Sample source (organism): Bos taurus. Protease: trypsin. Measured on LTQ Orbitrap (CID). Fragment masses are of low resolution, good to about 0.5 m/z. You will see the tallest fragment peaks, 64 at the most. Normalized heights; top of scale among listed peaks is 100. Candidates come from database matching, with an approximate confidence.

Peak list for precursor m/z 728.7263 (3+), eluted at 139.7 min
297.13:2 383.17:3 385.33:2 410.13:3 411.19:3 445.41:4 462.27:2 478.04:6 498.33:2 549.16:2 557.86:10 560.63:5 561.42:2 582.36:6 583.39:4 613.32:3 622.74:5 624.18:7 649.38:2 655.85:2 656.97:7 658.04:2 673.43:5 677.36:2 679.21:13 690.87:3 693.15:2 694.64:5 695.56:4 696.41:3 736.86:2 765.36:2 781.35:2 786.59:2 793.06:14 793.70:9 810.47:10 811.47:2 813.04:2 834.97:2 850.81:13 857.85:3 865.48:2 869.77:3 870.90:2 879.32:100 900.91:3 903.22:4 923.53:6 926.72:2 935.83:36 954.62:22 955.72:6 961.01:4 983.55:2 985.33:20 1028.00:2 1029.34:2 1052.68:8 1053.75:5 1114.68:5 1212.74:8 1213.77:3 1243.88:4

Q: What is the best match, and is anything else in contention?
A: QSVIGDIDIEC(cam)PALLDLKGK
Reliability: very strong

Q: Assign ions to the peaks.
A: b3-H2O at 297.13; y4 at 445.41; y10++ at 557.86; b6-H2O at 582.36; y6 at 673.43; y12++ at 679.21; y7 at 786.59; y14++ at 793.06; b8-H2O at 810.47; y15++ at 850.81; y16++ at 879.32; b9-H2O at 923.53; y17++ at 935.83; y9 at 954.62; y9 iso1 at 955.72; y18++ at 985.33; b10-H2O at 1052.68; b10-H2O iso1 at 1053.75; y10 at 1114.68; y11 at 1243.88

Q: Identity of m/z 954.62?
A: You are looking at y9 at m/z 954.62, which corresponds to the last 9 residues (PALLDLKGK), charge 1+.

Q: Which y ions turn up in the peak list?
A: y4, y6, y7, y9, y10, y11, y12, y14, y15, y16, y17 and y18.

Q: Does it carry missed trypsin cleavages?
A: Yes; the enzyme missed 1, after K18.

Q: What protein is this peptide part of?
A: Acyl-CoA-binding domain-containing protein 7 (ACBD7, Q3SZF0), residues 35 to 54.